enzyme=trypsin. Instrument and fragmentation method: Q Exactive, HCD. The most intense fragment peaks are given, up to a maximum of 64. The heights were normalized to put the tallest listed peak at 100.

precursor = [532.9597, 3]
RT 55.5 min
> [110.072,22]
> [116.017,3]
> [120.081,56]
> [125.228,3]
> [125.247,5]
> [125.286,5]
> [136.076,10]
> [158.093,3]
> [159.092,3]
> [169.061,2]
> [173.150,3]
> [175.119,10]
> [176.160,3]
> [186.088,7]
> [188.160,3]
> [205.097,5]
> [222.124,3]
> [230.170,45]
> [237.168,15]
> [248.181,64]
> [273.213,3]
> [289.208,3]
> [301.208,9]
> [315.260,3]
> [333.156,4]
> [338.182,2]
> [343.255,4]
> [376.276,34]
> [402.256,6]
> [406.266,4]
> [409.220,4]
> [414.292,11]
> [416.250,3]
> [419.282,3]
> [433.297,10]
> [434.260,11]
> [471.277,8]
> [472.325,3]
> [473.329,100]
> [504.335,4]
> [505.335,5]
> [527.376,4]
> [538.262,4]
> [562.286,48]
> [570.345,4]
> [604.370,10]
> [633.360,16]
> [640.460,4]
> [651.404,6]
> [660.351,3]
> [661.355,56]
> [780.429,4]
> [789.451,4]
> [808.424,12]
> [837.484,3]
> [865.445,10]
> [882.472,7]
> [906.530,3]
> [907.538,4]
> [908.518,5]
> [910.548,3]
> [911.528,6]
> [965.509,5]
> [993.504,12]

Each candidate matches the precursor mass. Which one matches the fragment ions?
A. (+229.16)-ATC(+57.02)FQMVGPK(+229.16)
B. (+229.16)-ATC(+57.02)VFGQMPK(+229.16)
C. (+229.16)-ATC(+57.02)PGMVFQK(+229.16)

(B)

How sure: 0.99
Peak labels:
y2 473.329
b4 661.355
imm(F) 120.081
b3 562.286
cleaved tag 230.170
y1 376.276
a4 633.360
y2(2+) 237.168
b5 808.424
b7 993.504
b6 865.445
y3 604.370
b1 301.208
internal-GQ 186.088
b2 402.256
internal-FG 205.097
a7 965.509
internal-FGQ 333.156
y5 789.451
a5 780.429
internal-GQ-CO 158.093
a1 273.213